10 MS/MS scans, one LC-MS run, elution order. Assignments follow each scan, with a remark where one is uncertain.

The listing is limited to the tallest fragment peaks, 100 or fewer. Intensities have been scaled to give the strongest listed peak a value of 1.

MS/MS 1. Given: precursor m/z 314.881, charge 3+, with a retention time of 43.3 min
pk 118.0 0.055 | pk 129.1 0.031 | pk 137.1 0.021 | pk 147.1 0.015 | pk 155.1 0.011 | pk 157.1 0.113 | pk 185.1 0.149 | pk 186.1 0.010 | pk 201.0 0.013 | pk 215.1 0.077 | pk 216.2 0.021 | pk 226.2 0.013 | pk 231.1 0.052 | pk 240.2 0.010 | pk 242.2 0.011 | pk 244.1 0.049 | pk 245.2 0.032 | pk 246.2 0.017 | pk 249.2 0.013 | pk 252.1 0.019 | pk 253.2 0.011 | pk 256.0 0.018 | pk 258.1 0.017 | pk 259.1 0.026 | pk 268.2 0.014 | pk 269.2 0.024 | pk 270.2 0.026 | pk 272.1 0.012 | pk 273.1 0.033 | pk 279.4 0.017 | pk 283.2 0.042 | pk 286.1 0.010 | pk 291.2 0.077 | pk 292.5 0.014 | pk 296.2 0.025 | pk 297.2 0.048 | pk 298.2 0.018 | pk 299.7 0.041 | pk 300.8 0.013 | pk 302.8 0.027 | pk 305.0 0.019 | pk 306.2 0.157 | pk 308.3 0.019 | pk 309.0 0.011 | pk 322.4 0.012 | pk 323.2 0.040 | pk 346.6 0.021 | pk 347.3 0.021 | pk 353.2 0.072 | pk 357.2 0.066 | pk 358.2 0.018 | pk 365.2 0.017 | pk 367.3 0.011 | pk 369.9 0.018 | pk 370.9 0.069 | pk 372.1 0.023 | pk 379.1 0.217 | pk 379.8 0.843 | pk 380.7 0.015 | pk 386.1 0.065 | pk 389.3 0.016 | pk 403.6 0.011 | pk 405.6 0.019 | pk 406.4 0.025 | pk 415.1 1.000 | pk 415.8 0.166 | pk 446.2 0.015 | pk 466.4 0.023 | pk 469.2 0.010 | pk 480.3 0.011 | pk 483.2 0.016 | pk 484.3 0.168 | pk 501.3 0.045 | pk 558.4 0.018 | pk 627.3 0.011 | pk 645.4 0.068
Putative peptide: LAISGK(+8.01)LPK(+8.01) - very high
Modified residues: a heavy SILAC label on K6 and a heavy SILAC label on K9; Formula: C31[13C]12H79N7[15N]4O11; From protein: Transketolase (tkt, P66962); Location: 330-338; Order taken from the database: S4-G5, K6-K9
Explained peaks:
- a2, 157.1
- b2, 185.1
- a3, 270.2
- y6++, 323.2
- y7++, 379.8
- y8++, 415.1
- y4-NH3, 484.3
- y4, 501.3
- y6, 645.4

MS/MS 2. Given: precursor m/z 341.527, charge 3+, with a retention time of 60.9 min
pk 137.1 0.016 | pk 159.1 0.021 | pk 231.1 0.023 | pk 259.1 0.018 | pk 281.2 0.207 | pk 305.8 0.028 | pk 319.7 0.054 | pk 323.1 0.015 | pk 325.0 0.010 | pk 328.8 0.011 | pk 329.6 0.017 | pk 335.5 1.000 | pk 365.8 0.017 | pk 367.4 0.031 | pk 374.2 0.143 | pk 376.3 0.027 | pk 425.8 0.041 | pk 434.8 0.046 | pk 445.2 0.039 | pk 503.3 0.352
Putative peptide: QFWGHLVK(+8.01) - very high
Modified residues: a heavy SILAC label on K8; Formula: C44[13C]6H71N11[15N]2O10; From protein: Probable malate:quinone oxidoreductase 2 (mqo2, P65424); Location: 92-99; Order taken from the database: Q1-F2, G4-H5, L6-V7
Explained peaks:
- immonium W, 159.1
- y5++, 281.2
- b5-H2O++, 319.7
- prec-H2O+++, 335.5
- y3, 367.4
- y6++, 374.2
- b6-H2O++, 376.3
- b7-H2O++, 425.8
- b7++, 434.8
- b3-NH3, 445.2

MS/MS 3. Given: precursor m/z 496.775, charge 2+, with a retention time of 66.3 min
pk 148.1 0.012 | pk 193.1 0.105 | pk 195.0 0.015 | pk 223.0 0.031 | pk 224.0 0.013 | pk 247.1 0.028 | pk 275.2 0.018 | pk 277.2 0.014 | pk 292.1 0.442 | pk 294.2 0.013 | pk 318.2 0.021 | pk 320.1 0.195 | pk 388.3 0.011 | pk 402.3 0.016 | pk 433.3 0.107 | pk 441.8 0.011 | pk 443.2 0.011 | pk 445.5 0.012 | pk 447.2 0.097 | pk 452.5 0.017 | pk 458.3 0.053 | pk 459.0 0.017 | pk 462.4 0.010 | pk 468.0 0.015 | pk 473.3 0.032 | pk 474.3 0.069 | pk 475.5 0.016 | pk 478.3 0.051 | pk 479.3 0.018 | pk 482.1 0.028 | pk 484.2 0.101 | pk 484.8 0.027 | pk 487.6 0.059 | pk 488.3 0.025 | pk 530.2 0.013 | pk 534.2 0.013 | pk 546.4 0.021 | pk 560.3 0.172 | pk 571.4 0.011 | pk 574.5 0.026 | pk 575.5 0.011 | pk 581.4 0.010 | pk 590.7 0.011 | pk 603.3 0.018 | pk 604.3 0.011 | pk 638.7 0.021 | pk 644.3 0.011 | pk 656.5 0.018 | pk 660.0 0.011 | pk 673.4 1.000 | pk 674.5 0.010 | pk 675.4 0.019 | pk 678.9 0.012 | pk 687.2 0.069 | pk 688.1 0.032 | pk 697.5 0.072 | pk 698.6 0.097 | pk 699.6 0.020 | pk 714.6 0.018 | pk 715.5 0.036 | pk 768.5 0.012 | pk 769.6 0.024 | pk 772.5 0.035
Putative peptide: (+57.02)-YVLLENGK - moderate
Explained peaks:
- a1, 193.1
- a2, 292.1
- y3, 318.2
- b2, 320.1
- b3, 433.3
- y4, 447.2
- b4, 546.4
- y5, 560.3
- y6, 673.4
- y6 isotope, 674.5

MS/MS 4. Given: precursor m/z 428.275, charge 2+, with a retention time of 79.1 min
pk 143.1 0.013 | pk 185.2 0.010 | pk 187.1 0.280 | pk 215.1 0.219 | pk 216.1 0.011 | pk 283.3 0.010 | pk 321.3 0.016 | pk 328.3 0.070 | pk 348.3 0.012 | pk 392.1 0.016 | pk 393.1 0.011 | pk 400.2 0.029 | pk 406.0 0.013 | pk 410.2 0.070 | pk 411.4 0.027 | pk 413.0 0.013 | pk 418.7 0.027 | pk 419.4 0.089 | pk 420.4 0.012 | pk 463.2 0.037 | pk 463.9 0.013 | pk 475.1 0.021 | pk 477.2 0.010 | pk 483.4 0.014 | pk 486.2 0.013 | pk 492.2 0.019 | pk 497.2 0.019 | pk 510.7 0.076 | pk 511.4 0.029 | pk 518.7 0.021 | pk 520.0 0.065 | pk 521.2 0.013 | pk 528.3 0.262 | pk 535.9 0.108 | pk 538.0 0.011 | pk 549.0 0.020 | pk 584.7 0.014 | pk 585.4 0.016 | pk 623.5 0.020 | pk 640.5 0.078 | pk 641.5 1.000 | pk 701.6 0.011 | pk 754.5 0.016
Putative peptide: TLLPLYK(+8.01) - very high
Modified residues: a heavy SILAC label on K7; Formula: C36[13C]6H70N6[15N]2O10; From protein: 5-methyltetrahydropteroyltriglutamate--homocysteine methyltransferase (metE, A6QE38); Location: 178-184; Order taken from the database: T1-L2, P4-K7
Explained peaks:
- a2, 187.1
- b2, 215.1
- b3, 328.3
- prec-H2O++, 419.4
- y4-NH3, 511.4
- y4, 528.3
- y5, 641.5

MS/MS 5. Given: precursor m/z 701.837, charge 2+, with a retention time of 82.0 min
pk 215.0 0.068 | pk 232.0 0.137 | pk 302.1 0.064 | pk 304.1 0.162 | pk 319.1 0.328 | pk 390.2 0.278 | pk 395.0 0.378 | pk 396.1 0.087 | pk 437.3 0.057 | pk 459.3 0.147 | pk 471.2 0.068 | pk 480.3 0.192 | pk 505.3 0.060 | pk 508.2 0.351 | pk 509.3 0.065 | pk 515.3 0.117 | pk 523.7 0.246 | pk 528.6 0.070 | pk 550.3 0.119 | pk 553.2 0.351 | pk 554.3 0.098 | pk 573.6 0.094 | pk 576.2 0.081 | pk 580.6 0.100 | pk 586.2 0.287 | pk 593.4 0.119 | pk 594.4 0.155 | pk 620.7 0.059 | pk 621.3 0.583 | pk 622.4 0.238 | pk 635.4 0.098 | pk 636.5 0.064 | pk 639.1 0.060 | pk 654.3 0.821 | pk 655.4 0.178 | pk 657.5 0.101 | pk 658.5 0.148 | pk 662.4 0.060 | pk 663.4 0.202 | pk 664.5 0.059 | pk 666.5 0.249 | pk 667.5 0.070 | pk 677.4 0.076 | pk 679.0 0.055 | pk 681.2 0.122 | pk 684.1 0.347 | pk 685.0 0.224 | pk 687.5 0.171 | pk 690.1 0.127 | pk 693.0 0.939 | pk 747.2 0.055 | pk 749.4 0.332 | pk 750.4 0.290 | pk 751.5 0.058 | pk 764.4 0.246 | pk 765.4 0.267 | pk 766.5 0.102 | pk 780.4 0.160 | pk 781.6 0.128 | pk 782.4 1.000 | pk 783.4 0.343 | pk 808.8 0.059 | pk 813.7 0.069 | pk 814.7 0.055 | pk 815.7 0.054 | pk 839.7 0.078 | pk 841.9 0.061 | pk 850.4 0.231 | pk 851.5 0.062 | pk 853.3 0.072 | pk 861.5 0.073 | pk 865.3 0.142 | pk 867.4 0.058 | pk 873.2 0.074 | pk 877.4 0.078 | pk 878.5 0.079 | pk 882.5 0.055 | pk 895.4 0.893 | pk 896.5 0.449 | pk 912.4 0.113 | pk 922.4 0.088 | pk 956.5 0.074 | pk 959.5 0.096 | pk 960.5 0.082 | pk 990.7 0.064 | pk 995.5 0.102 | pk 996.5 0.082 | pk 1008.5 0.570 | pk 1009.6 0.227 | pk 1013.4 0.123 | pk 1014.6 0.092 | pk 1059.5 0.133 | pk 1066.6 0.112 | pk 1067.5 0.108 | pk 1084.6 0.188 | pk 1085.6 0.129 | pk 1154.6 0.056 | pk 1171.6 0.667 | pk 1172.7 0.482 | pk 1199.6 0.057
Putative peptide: AC(+57.02)YLLQTYAN(+0.98)GK - very high
Modified residues: carbamidomethylation on C2 and deamidation on N10; Formula: C62H95N15O20S; Order taken from the database: G11-K12
Explained peaks:
- b2-NH3, 215.0
- b2, 232.0
- y3-NH3, 302.1
- y3, 319.1
- y4, 390.2
- b3, 395.0
- b3 isotope, 396.1
- a4, 480.3
- b4, 508.2
- b4 isotope, 509.3
- y5, 553.2
- y5 isotope, 554.3
- b5, 621.3
- b5 isotope, 622.4
- y6, 654.3
- y6 isotope, 655.4
- y11++, 666.5
- prec-H2O++, 693.0
- b6, 749.4
- y7-H2O, 764.4
- y7, 782.4
- y7 isotope, 783.4
- b7, 850.4
- b7 isotope, 851.5
- y8-H2O, 877.4
- y8-NH3, 878.5
- y8, 895.4
- y8 isotope, 896.5
- b8-H2O, 995.5
- b8-H2O isotope, 996.5
- y9, 1008.5
- y9 isotope, 1009.6
- b8, 1013.4
- b8 isotope, 1014.6
- b9, 1084.6
- b9 isotope, 1085.6
- y10-NH3, 1154.6
- y10, 1171.6
- y10 isotope, 1172.7
- b10, 1199.6

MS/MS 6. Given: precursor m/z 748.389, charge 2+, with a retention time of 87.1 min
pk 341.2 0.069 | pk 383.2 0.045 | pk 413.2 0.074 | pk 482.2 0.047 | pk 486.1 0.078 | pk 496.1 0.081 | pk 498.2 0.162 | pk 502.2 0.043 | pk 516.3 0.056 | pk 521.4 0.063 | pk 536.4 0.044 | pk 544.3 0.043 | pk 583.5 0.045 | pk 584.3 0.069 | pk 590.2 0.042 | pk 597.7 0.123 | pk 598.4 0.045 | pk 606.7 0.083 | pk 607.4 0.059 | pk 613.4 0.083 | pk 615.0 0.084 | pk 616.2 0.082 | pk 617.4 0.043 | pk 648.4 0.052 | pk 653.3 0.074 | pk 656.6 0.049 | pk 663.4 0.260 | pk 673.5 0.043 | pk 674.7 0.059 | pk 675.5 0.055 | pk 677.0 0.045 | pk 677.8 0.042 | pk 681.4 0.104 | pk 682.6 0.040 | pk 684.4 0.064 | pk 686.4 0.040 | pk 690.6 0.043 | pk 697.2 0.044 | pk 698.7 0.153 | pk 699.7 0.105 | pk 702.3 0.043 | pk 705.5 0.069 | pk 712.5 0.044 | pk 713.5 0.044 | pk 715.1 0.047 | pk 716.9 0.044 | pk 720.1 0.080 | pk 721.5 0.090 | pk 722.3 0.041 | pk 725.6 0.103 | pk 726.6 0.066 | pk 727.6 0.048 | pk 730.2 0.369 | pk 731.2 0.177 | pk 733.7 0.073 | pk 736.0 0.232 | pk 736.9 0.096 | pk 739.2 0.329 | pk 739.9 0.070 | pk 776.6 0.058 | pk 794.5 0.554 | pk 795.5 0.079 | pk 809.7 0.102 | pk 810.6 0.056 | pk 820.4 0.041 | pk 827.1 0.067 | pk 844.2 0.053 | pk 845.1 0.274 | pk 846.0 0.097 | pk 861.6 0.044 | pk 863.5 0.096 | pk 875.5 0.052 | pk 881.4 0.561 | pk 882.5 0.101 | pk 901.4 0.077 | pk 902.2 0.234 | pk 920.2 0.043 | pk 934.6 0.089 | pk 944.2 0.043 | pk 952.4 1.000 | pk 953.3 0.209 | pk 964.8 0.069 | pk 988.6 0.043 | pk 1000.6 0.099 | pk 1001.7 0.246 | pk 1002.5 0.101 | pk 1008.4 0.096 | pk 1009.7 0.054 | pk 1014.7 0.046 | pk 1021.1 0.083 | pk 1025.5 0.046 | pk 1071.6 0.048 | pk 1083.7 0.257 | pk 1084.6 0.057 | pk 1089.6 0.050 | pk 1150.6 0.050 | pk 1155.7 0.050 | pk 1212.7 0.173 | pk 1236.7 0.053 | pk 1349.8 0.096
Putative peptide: VAIEMASPLGWH(+57.02)K - high
Modified residues: carbamidomethylation on H12; Formula: C68H106N18O18S; From protein: Transketolase (tkt, P66962); Location: 609-621; Order taken from the database: V1-A2, P8-L9, G10-W11
Explained peaks:
- y2, 341.2
- b4, 413.2
- a5, 516.3
- b5, 544.3
- y4, 584.3
- y10++, 606.7
- y11++, 663.4
- b7-H2O, 684.4
- b7, 702.3
- prec-H2O++, 739.2
- y6, 794.5
- y6 isotope, 795.5
- y7-H2O, 863.5
- y7, 881.4
- y7 isotope, 882.5
- y8-H2O, 934.6
- y8, 952.4
- y8 isotope, 953.3
- y9, 1083.7
- y9 isotope, 1084.6
- b11, 1155.7
- y10, 1212.7
- b12, 1349.8

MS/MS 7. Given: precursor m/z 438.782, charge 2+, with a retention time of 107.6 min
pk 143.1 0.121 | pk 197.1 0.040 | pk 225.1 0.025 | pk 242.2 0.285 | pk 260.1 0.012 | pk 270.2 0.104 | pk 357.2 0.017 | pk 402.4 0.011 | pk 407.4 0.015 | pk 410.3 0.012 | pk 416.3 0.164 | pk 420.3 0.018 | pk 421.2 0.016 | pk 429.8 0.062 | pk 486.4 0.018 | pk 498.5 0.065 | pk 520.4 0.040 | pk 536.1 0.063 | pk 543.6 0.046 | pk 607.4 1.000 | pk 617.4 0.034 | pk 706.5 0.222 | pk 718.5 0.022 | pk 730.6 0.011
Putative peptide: (+57.02)-IVSFLIK - high
Modified residues: carbamidomethylation on the N-terminus; Formula: C43H73N9O10; From protein: cysteine-S-conjugate beta-lyase (NWMN_0350, A0A0H3K6W7); Location: 260-266; Order taken from the database: F4-L5, I6-K7
Explained peaks:
- a1, 143.1
- a2 or y2-H2O, 242.2
- b2, 270.2
- b3, 357.2
- prec-H2O++, 429.8
- y4, 520.4
- y5, 607.4
- b5, 617.4
- y6, 706.5

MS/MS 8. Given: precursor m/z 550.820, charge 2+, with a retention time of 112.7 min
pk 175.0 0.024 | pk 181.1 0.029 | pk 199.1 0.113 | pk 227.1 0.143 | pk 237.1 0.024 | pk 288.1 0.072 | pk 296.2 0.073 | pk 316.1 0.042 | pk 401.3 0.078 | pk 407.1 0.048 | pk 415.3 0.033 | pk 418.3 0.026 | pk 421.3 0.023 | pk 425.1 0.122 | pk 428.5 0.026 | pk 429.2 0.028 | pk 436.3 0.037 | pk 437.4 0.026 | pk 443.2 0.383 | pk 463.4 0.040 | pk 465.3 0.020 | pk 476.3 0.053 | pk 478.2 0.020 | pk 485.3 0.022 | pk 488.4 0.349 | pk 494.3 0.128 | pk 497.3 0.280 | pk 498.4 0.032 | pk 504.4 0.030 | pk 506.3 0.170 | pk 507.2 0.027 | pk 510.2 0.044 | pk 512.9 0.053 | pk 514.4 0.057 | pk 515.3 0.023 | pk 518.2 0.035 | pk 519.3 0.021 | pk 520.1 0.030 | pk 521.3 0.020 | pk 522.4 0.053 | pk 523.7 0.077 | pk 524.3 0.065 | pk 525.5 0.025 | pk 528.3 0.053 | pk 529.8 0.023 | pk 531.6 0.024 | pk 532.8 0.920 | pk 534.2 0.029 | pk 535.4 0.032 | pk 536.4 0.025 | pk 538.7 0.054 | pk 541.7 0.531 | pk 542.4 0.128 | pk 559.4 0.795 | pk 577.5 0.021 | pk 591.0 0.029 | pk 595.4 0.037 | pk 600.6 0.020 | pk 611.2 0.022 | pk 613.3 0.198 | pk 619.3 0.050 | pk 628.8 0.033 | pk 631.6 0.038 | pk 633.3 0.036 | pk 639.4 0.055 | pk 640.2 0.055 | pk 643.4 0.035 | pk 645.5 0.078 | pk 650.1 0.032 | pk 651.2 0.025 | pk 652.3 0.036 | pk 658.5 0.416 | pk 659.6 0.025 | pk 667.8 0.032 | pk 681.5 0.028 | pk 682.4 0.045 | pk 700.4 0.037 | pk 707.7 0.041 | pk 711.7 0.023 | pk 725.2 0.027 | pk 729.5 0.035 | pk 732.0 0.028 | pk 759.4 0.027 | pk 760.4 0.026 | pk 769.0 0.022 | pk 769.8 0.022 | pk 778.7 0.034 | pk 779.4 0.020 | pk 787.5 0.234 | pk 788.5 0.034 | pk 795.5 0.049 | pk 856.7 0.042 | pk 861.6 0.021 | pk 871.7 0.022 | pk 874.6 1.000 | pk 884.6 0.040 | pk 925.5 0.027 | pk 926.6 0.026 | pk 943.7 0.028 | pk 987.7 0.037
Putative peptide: not identified

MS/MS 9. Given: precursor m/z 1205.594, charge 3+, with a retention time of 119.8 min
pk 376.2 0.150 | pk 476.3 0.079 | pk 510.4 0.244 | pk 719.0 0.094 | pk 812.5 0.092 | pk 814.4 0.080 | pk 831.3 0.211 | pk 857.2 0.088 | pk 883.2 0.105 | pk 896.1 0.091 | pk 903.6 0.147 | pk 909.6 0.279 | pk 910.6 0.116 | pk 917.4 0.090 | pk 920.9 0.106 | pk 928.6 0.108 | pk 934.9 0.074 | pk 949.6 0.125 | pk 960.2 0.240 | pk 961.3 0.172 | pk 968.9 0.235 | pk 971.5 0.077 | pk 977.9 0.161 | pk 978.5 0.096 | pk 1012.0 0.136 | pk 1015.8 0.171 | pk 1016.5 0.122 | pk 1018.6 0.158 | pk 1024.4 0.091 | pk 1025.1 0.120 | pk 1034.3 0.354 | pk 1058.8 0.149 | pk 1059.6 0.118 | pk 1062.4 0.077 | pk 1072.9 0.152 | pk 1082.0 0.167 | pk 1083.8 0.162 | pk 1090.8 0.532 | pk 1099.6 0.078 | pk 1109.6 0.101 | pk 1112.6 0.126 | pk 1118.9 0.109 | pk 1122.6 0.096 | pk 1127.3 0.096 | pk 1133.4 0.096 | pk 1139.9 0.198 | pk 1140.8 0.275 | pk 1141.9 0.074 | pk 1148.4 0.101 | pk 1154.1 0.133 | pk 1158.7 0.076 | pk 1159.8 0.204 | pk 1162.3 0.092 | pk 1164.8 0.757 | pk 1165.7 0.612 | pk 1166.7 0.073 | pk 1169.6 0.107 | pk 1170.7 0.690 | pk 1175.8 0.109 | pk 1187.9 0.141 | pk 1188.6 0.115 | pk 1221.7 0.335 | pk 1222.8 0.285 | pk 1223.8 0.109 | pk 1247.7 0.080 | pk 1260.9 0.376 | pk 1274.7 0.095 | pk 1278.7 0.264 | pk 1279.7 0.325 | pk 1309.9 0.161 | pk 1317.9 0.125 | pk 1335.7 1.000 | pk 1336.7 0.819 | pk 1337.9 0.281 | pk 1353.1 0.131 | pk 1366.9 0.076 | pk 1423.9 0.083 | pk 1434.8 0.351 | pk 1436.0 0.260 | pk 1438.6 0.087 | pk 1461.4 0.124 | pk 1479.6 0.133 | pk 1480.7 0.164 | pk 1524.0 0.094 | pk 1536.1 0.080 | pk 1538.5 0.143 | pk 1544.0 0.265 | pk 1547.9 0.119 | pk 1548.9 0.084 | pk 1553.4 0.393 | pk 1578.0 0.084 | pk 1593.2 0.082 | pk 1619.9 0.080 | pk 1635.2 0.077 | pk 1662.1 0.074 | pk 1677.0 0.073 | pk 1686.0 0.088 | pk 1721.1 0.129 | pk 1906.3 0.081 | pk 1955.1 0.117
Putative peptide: LGSTADASEFEN(+0.98)KEPYDVLIVGGGPASGSAAIYTAR - low; LGSTADASEFENKEPYDVLIVGGGPASGSAAIYTAR with an M+1 precursor - very low
A deamidated peptide is hard to tell from a heavier isotope of the unmodified one.
Explained peaks (top candidate):
- y4, 510.4
- b9-H2O, 814.4
- y18++, 831.3
- y9, 909.6
- y9 isotope, 910.6
- b17++ or y27+++, 928.6
- y28+++, 971.5
- b18++, 977.9
- b19++, 1034.3
- b20-H2O++, 1082.0
- b20++, 1090.8
- b21++, 1140.8
- y12, 1164.8
- y12 isotope, 1165.7
- y24-H2O++, 1187.9
- y13, 1221.7
- y13 isotope, 1222.8
- b25++, 1274.7
- y14, 1278.7
- y15, 1335.7
- y15 isotope, 1336.7
- y16, 1434.8
- y16 isotope, 1436.0
- b30++, 1461.4
- b14, 1480.7
- y30++, 1536.1
- y17, 1547.9
- y17 isotope, 1548.9
- b32++, 1553.4
- y31++, 1593.2
- b33++, 1635.2
- b35++, 1721.1

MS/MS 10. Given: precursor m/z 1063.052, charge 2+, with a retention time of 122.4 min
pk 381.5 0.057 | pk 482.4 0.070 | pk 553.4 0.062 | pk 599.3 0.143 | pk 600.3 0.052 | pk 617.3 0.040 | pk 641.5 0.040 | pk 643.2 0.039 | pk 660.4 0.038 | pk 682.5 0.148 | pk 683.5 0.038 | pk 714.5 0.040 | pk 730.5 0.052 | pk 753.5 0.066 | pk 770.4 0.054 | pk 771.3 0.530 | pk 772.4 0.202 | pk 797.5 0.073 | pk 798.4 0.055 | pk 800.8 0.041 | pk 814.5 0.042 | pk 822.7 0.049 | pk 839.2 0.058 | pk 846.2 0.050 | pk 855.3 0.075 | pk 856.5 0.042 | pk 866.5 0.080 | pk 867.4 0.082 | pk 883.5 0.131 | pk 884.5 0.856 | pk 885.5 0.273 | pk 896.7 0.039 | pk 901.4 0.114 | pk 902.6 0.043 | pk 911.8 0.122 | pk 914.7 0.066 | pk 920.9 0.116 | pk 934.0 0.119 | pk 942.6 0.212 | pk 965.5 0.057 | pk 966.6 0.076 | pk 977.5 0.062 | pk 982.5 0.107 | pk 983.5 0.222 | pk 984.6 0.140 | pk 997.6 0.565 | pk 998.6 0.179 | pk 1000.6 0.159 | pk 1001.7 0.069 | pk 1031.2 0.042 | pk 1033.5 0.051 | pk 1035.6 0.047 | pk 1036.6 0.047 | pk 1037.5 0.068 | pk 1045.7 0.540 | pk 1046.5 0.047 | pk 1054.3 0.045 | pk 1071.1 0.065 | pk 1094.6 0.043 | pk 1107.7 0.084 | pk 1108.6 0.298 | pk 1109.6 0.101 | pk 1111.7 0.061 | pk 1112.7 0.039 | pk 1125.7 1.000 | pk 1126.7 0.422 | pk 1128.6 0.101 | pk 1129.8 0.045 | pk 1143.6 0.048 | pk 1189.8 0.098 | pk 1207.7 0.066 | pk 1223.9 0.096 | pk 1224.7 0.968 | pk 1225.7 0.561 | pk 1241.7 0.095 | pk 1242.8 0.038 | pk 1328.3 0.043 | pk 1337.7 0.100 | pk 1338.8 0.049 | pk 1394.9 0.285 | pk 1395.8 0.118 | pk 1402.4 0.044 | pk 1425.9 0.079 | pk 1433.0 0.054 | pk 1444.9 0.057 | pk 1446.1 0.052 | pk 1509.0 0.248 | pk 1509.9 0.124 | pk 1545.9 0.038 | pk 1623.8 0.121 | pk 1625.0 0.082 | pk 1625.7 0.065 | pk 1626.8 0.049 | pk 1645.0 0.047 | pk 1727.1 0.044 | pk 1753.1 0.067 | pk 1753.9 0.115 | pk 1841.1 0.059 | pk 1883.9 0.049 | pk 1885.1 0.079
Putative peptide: QIMEDNGLVQISDEATLLK(+8.01) - very high
Modified residues: a heavy SILAC label on K19; Formula: C84[13C]6H153N21[15N]2O33S; From protein: Aspartyl/glutamyl-tRNA(Asn/Gln) amidotransferase subunit B (gatB, A6QIC7); Location: 402-420; Order taken from the database: Q1-I2, M3-E4, T16-K19
Explained peaks:
- y4, 482.4
- y5, 553.4
- b5-H2O, 599.3
- b5, 617.3
- y6, 682.5
- y6 isotope, 683.5
- b7-H2O, 770.4
- b7-NH3, 771.3
- b7-NH3 isotope, 772.4
- y7, 797.5
- y8-H2O, 866.5
- y8-NH3, 867.4
- b8-H2O, 883.5
- y8, 884.5
- y8 isotope, 885.5
- b8, 901.4
- b8 isotope, 902.6
- y17++, 942.6
- b9-H2O, 982.5
- b9-NH3, 983.5
- b9-NH3 isotope, 984.6
- y9, 997.6
- y9 isotope, 998.6
- b9, 1000.6
- b9 isotope, 1001.7
- y10-H2O, 1107.7
- y10-NH3, 1108.6
- y10-NH3 isotope, 1109.6
- b10-NH3, 1111.7
- b10-NH3 isotope, 1112.7
- y10, 1125.7
- y10 isotope, 1126.7
- b10, 1128.6
- b10 isotope, 1129.8
- y11-NH3, 1207.7
- y11, 1224.7
- y11 isotope, 1225.7
- b11, 1241.7
- b11 isotope, 1242.8
- y12, 1337.7
- y12 isotope, 1338.8
- y13, 1394.9
- y13 isotope, 1395.8
- y14, 1509.0
- y14 isotope, 1509.9
- y15, 1623.8

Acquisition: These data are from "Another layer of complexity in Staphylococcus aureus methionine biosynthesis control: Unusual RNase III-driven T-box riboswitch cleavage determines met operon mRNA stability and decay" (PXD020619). Material from Staphylococcus aureus subsp. aureus str. Newman was analysed. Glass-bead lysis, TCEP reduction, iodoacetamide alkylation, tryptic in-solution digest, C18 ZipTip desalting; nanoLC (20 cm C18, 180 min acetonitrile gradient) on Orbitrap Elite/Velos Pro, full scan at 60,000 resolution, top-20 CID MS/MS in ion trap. The proteins were cleaved with trypsin. These are CID spectra. The fragment scans are low resolution (about ±0.5 m/z).